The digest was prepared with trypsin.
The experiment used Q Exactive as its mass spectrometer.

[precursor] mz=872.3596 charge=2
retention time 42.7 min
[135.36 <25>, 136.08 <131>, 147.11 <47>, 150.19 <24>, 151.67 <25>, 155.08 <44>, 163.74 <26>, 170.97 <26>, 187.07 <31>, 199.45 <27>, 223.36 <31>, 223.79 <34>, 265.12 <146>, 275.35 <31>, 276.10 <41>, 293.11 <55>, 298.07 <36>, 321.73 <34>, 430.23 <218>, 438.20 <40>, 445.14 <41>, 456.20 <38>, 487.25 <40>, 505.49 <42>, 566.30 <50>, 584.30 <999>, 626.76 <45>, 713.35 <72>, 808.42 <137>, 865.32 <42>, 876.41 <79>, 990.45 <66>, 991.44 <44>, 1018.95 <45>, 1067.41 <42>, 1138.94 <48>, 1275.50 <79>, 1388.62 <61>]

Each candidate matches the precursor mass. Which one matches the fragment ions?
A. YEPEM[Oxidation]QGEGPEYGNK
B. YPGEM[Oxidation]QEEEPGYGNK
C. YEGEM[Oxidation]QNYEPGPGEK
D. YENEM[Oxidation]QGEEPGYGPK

C, that is, YEGEM[Oxidation]QNYEPGPGEK. Compare the matched b and y ions: 2 for A, 1 for B, 8 for C and 3 for D.

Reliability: very strong, 99%
Peak labels: y1 (147.11); y4 (430.23); y5 (487.25); y6 (584.30); y7 (713.35); y8 (876.41); y9 (990.45); b2 (293.11); y6-H2O (566.30); a2 (265.12); internal-PG (155.08); internal-EG (187.07); internal-M[Oxidation]Q (276.10); internal-PGPGE (438.20); imm(Y) (136.08)